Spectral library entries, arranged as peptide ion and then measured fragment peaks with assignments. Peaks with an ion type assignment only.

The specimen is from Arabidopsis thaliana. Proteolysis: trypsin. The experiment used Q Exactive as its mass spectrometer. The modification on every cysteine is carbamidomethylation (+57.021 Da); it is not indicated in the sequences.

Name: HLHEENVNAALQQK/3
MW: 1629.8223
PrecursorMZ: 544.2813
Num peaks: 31
129.102 55 y1-H2O
130.087 14 y1-NH3
147.113 28 y1
223.156 9 a2
242.149 4 int LQ
251.150 39 b2
257.124 39 int QQ
257.159 14 y2-H2O
258.145 28 y2-NH3
259.130 33 b4++
267.109 16 int HE
275.171 25 y2
323.651 32 b5++
370.200 82 b3-H2O
371.665 8 b6-H2O++
372.161 9 b6-NH3++
380.672 100 b6++
385.219 20 y3-H2O
386.203 40 y3-NH3
388.211 23 b3
403.231 13 y3
430.201 21 b7++
510.193 23 int HEEN
516.317 37 y4
517.251 8 b4
587.352 33 y5
646.298 20 b5
658.388 31 y6
760.334 70 b6
772.431 37 y7
859.418 13 b7
ID confidence: secure